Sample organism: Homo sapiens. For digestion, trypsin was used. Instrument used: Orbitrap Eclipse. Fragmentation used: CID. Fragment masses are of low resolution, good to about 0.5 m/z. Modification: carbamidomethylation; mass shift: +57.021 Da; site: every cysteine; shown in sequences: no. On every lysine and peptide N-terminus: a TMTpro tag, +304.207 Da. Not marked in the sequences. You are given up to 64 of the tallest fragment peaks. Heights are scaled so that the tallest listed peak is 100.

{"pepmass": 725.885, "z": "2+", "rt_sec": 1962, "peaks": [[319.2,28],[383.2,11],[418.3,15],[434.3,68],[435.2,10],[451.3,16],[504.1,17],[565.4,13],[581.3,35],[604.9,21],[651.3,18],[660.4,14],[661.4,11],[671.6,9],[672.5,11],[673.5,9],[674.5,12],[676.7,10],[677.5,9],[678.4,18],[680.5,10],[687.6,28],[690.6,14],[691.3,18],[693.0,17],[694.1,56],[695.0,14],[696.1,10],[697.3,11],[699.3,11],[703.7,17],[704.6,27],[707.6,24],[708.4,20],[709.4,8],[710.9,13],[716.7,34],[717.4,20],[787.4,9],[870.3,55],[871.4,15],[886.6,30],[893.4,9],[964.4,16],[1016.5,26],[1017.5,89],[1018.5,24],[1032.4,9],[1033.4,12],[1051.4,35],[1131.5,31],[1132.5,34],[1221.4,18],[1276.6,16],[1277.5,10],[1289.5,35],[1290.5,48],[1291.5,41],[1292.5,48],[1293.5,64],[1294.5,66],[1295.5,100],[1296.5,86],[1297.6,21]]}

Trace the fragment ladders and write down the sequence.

Converting the precursor at m/z 725.885 (2+) to neutral mass gives 1449.755 Da.

Reading the b ions from the N-terminus, with a proton (1.007) as the start:
b1 434.3: +433.3 = E with the terminal +304.21
b2 581.3: +147.0 = F
b3 678.4: +97.1 = P
b5 893.4: +215.0 = possibly N + T, or Q + S
b6 964.4: +71.0 = A
b7 1051.4: +87.0 = S
b9 1276.6: +225.2 = possibly P + Q
MH+ - H2O - last b ion: 156.2 = R

So far the sequence reads EFP{215.0}AS{225.2}R, with masses in place of the unread parts.

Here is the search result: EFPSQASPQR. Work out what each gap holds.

215.0 Da is SQ, whose residues add up to 215.091.
225.2 Da is PQ, whose residues add up to 225.111.
The whole peptide comes to 1449.754 Da, against 1449.755 measured.

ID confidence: secure
Identified fragments: y9 1017.5; b1 434.3; y8 870.3; b7 1051.4; b2 581.3; precursor-H2O++ 716.7; b8-NH3 1131.5; y9 isotope 1018.5; b3 678.4; b9 1276.6; b6 964.4; y8 isotope 871.4; y3-NH3 383.2; b9 isotope 1277.5; b1 isotope 435.2; b5 893.4